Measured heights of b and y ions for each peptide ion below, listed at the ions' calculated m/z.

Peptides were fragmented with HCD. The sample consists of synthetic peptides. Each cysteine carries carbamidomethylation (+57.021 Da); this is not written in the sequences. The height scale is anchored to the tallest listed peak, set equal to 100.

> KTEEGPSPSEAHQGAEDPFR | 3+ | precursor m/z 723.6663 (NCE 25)
175.119	8	y1+
230.150	8	b2+
359.193	6	b3+
419.240	99	y3+
488.235	10	b4+
528.747	21	y9++
534.267	6	y4+
545.257	6	b5+
564.265	22	y10++
625.786	22	b12++
628.786	5	y11++
663.310	5	y5+
689.815	36	b13++
718.326	82	b14++
720.829	14	y13++
729.341	5	b7+
734.347	5	y6+
753.845	6	b15++
791.368	34	y7+
812.871	19	y15++
818.366	7	b16++
841.382	30	y16++
875.879	100	b17++
905.903	16	y17++
919.427	19	y8+
970.424	20	y18++
1020.948	34	y19++
1042.469	8	b10+
1113.506	16	b11+
1250.565	5	b12+

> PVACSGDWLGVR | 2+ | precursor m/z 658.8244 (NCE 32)
175.119	6	y1+
197.128	37	b2+
268.166	16	b3+
274.187	1	y2+
331.209	6	y3+
428.196	3	b4+
444.293	3	y4+
515.228	1	b5+
525.245	3	y9++
560.764	1	y10++
630.372	25	y5+
687.277	2	b7+
745.399	3	y6+
802.421	13	y7+
873.356	1	b8+
889.453	29	y8+
986.440	1	b9+
1049.483	33	y9+
1120.520	100	y10+
1219.589	20	y11+

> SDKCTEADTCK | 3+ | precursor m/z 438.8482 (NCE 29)
147.113	18	y1+
203.066	17	b2+
297.631	4	y5++
307.143	32	y2+
361.145	4	b6++
408.191	56	y3+
491.192	5	b4+
523.218	61	y4+
556.739	6	y9++
592.240	21	b5+
594.255	100	y5+
614.253	6	y10++
721.282	11	b6+
723.298	10	y6+
824.345	5	y7+
984.376	5	y8+

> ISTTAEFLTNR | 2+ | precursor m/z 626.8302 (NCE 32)
175.119	7	y1+
201.123	26	b2+
289.162	9	y2+
302.171	1	b3+
390.206	33	y6++
390.210	33	y3+
474.256	2	b5+
503.294	37	y4+
650.362	82	y5+
779.405	97	y6+
850.442	100	y7+
951.489	71	y8+
1052.537	68	y9+
1139.569	69	y10+

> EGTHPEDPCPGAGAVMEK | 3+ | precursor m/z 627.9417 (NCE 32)
147.113	24	y1+
276.155	22	y2+
407.196	8	y3+
425.178	13	b4+
430.221	48	y9++
432.180	3	b8++
506.264	5	y4+
510.236	3	y10++
512.195	4	b9++
577.301	3	y5+
634.323	23	y6+
651.273	4	b6+
705.360	14	y7+
729.324	4	y14++
762.381	31	y8+
766.300	52	b7+
859.434	100	y9+
863.353	15	b8+
1023.384	22	b9+

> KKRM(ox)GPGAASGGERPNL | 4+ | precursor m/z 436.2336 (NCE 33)
129.102	26	b2++
132.102	30	y1+
246.145	3	y2+
257.197	2	b2+
281.494	1	b8+++
305.173	1	b9+++
309.181	1	b5++
334.183	3	b10+++
343.198	9	y3+
353.191	1	b11+++
357.708	3	b6++
371.696	1	y7++
372.198	1	b12+++
386.218	12	b7++
413.298	1	b3+
415.212	3	y8++
415.212	3	b13+++
421.737	87	b8++
457.255	98	b9++
467.246	27	b14+++
499.299	18	y4+
499.597	6	b15+++
500.771	26	b10++
529.282	20	b11++
537.611	100	b16+++
538.611	38	y16+++
557.793	10	b12++
617.355	1	b5+
622.314	4	b13++
628.341	15	y5+
685.363	22	y6+
742.384	28	y7+
829.416	6	y8+
842.466	2	b8+

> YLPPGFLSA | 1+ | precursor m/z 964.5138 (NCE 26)
177.087	1	y2+
277.155	2	b2+
290.171	1	y3+
374.207	1	b3+
471.260	1	b4+
494.261	1	y5+
528.282	1	b5+
591.314	4	y6+
675.350	3	b6+
688.366	100	y7+
788.434	3	b7+
801.451	1	y8+
875.466	1	b8+

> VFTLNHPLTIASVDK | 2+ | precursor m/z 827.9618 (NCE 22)
147.113	19	y1+
247.144	14	b2+
262.140	40	y2+
348.192	21	b3+
361.208	10	y3+
448.240	20	y4+
519.277	23	y5+
540.806	5	y10++
575.319	18	b5+
597.828	8	y11++
632.361	6	y6+
654.370	15	y12++
704.893	76	y13++
712.378	62	b6+
733.409	6	y7+
778.428	23	y14++
846.493	5	y8+
922.515	10	b8+
943.546	100	y9+
1080.605	43	y10+
1136.646	10	b10+
1194.648	25	y11+
1207.683	10	b11+
1294.715	8	b12+
1307.732	8	y12+
1393.784	10	b13+
1408.779	9	y13+
1508.811	13	b14+

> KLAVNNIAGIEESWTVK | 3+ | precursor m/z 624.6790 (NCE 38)
147.113	29	y1+
242.186	2	b2+
246.181	19	y2+
263.671	2	b5++
313.223	17	b3+
320.692	10	b6++
347.229	40	y3+
377.235	1	b7++
412.292	18	b4+
496.258	2	y8++
526.335	22	b5+
533.308	22	y4+
620.340	33	y5+
640.378	100	b6+
749.383	28	y6+
753.462	22	b7+
824.499	6	b8+
878.425	50	y7+
881.520	26	b9+
991.509	6	y8+
1048.531	28	y9+
1119.568	20	y10+